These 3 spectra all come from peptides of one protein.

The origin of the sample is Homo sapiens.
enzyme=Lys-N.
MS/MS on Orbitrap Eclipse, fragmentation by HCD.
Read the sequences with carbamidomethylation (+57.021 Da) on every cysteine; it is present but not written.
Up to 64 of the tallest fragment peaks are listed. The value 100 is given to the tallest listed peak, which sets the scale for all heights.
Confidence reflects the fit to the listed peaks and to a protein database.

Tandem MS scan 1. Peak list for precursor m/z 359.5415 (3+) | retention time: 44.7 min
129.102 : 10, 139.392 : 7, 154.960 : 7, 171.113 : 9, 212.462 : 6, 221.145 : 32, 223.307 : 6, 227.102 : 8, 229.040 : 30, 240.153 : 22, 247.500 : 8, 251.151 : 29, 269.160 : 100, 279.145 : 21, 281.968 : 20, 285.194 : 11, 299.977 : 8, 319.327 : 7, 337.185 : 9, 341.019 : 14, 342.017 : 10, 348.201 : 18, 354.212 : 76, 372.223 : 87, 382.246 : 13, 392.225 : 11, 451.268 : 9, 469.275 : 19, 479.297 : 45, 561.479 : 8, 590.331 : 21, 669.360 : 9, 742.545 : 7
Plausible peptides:
#1 KGVSPEPIHL (confidence 99%)
Explained peaks: 227.10: internal-PE | 240.15: y4^2+ | 251.15: y2-H2O | 269.16: y2 | 285.19: b3 | 348.20: internal-PIH | 354.21: b4-H2O | 372.22: b4 | 382.25: y3 | 451.27: b5-H2O | 469.28: b5 | 479.30: y4 | 590.33: y5-H2O

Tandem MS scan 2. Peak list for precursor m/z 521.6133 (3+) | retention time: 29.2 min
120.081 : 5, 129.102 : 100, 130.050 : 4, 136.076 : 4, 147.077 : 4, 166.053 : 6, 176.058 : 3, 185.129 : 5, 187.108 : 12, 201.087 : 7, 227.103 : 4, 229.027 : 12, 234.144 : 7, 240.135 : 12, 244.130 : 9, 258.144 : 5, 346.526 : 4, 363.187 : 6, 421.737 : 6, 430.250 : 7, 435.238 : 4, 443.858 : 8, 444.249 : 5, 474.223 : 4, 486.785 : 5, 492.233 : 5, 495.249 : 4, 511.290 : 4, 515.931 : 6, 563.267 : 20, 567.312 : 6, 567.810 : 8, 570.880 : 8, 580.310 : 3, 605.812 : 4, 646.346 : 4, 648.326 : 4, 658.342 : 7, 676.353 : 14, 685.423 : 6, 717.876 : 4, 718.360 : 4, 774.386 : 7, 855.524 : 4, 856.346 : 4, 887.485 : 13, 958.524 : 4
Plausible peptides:
#1 KTSKAEELLAEEKS (confidence 99%)
Explained peaks: 234.14: y2 | 363.19: y3 | 435.24: b8-H2O^2+ | 444.25: b8^2+ | 474.22: y4-H2O | 492.23: y4 | 515.93: precursor-NH3^3+ | 563.27: y5 | 658.34: y6-H2O | 676.35: y6 | 717.88: y13^2+ | 774.39: b7 | 887.49: b8

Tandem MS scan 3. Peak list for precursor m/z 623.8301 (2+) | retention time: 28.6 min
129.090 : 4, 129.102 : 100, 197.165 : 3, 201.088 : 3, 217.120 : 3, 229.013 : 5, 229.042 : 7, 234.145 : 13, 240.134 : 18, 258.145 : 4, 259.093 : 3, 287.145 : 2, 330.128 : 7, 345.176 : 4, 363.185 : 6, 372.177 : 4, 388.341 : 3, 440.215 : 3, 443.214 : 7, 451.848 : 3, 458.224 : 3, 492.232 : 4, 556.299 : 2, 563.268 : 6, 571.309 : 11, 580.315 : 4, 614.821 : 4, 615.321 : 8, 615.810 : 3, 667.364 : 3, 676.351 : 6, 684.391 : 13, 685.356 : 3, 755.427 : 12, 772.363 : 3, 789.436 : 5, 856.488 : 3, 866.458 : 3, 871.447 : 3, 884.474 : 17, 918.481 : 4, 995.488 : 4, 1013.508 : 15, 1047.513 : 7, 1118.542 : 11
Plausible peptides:
#1 KAEELLAEEKS (confidence 99%)
Explained peaks: 201.09: internal-AE | 217.12: y2-NH3 | 234.15: y2 | 240.13: internal-EK-H2O | 258.15: internal-EK | 259.09: internal-EE | 330.13: internal-AEE | 345.18: y3-H2O | 363.19: y3 | 372.18: internal-EEL | 440.22: b4-H2O | 443.21: internal-AEEL | 458.22: b4 | 492.23: y4 | 563.27: y5 | 571.31: b5 | 614.82: precursor-H2O^2+ | 615.32: precursor-NH3^2+ | 667.36: b6-NH3 | 676.35: y6 | 684.39: b6 | 755.43: b7 | 789.44: y7 | 866.46: b8-H2O | 884.47: b8 | 918.48: y8 | 995.49: b9-H2O | 1013.51: b9 | 1047.51: y9 | 1118.54: y10

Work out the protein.
Dynamin-1-like protein (DNM1L, O00429).

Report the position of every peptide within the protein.
KGVSPEPIHL (123-132), KTSKAEELLAEEKS (594-607), KAEELLAEEKS (597-607).

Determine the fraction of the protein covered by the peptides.
24 of 736 residues; coverage 3%.